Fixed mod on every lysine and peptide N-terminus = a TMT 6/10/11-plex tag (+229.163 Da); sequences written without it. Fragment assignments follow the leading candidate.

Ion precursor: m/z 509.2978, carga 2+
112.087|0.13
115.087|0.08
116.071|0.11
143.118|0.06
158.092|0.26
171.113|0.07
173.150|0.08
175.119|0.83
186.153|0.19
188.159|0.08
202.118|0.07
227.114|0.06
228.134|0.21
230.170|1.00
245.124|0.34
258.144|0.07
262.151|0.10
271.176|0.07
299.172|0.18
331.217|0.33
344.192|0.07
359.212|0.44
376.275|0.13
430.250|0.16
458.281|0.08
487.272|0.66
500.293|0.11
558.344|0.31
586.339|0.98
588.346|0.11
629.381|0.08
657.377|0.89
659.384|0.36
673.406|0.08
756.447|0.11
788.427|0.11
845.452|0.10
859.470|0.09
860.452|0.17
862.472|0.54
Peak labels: y1 (175.12); y2 (262.15); y6 (588.35); y7 (659.38); b1 (359.21); b2 (430.25); b3 (487.27); b4 (586.34); b5 (657.38); b6 (756.45); y1-NH3 (158.09); y2-NH3 (245.12); y3-NH3 (344.19); a1 (331.22); a4 (558.34); a5 (629.38); parent-H2O²⁺ (500.29); VA-CO internal (143.12); VA internal (171.11); AGV internal (228.13); AVS internal (258.14); AGVA internal (299.17); Imm-R-NH3 (112.09); whole tag (230.17)
Top hit: EAGVAVSR
Conf.: 0.99
Formula: C40[13C]4H77N12[15N]O14 | Error: -0.7 ppm | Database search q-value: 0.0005 | Observed mass: 1016.581 Da

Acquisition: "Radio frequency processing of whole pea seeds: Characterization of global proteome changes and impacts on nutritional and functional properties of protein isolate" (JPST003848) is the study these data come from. Species: Lathyrus oleraceus subsp. oleraceus. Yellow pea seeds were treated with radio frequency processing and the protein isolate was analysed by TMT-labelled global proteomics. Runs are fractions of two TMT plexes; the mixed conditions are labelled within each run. Experimental condition: material: seed protein isolate. The protease used was trypsin. Measured on Q Exactive (HCD).